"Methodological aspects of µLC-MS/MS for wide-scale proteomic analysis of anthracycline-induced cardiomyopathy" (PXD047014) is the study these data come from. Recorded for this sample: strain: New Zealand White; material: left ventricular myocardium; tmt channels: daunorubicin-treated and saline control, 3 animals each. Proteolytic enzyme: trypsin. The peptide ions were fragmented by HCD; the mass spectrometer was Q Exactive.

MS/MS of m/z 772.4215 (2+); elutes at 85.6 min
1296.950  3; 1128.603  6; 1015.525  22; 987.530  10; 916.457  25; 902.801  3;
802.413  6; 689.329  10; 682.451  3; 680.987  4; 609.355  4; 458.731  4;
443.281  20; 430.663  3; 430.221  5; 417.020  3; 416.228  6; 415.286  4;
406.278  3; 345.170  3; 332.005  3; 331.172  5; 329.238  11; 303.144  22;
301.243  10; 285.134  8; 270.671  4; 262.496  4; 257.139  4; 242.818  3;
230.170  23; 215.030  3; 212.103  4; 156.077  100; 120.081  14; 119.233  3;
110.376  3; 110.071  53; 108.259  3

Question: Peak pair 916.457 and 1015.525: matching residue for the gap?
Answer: The separation is 99.068, consistent with valine (V) at residue mass 99.068.

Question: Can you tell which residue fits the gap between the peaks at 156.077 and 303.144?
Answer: The separation is 147.067, consistent with phenylalanine (F) at residue mass 147.068.

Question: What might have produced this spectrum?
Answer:
* [+229.1629]-VNPC[+45.9877]IGGVILFH (0.99)

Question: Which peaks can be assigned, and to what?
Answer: 110.071 = imm H, 120.081 = imm F, 156.077 = y1, 212.103 = int(NP), 230.170 = cleaved tag, 285.134 = y2-H2O, 301.243 = a1, 303.144 = y2, 329.238 = b1, 415.286 = a2, 416.228 = y3, 443.281 = b2, 689.329 = b4, 802.413 = b5, 916.457 = b7, 987.530 = a8, 1015.525 = b8, 1128.603 = b9

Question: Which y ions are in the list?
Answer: y1, y2 and y3.

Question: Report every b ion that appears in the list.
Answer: b1, b2, b4, b5, b7, b8 and b9.

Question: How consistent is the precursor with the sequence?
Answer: From the calculated m/z, 772.4200, an error of +2.0 ppm follows.